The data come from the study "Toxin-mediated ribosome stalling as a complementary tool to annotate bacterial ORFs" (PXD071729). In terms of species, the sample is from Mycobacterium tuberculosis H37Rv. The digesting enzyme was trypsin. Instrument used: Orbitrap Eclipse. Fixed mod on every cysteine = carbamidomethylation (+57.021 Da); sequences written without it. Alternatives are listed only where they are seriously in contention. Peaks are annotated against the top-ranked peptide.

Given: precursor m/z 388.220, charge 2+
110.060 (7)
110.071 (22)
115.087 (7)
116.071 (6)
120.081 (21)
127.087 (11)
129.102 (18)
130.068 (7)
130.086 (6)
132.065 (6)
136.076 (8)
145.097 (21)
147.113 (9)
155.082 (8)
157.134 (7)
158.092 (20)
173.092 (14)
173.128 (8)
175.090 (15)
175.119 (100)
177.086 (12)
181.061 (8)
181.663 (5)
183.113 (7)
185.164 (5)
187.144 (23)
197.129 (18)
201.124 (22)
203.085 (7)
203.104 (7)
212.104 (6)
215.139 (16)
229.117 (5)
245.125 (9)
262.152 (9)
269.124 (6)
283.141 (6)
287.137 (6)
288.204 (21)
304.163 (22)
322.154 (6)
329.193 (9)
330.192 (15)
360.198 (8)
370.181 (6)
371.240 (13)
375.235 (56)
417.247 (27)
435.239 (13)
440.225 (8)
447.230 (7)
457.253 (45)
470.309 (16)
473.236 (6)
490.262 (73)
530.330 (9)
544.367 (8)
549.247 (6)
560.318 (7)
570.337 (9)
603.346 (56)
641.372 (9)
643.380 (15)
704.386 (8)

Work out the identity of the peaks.
- y1 +R, 175.12
- y2 +S, 262.15
- y3 +L, 375.24
- y4 +D, 490.26
- y5 +L, 603.35
- b2 +AT, 173.09
- y1-NH3, 158.09
- y2-NH3, 245.13
- y4-NH3, 473.24
- b2-H2O, 155.08
- a2, 145.10

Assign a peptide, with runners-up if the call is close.
ATLDLSR (99%)
Another precursor seems to contribute: MALPNAR/2 at m/z 386.71, with b2 203.09, y3 360.20, y4 457.25, y5 570.34, y6 641.37